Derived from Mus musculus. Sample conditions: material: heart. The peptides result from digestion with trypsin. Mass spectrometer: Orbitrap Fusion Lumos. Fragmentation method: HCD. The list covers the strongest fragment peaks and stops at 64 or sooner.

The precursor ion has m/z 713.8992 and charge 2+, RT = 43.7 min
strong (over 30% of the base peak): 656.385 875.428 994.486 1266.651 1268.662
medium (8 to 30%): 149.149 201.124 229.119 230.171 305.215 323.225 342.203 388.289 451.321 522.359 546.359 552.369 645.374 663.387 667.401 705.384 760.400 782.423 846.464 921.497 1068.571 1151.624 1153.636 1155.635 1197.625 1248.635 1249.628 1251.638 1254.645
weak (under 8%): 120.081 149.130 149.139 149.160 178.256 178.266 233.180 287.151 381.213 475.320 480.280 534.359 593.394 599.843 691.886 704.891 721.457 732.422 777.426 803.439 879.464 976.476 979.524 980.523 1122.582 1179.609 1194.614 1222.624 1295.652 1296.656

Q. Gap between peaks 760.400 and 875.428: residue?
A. Observed 115.028, residue mass 115.027, matched to aspartate (D).

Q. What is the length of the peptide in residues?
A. It contains 9 residues.

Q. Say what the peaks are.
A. 120.081: imm(F), 201.124: a2, 229.119: b2, 305.215: cleaved tag, 342.203: b3, 451.321: y1, 534.359: y2-18, 552.369: y2, 599.843: y7^2, 645.374: b5, 656.385: y8^2, 667.401: y3, 704.891: precursor-18^2, 705.384: precursor-17^2, 760.400: b6, 782.423: y4, 875.428: b7, 921.497: y5-17, 976.476: b8, 1068.571: y6-17

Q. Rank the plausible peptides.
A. DLLFRDDTK[+304.2071]
Confidence: secure

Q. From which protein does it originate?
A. Serotransferrin (Tf, Q921I1), residues 646 to 654; the same sequence is also encoded elsewhere (other genes: 1).

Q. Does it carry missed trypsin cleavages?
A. The enzyme failed to cut after R5, giving a count of 1.

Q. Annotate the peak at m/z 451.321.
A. Peak at m/z 451.321, assigned y1: the last residue (K), charge 1+.

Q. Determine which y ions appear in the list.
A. y1, y2, y3, y4, y7 and y8.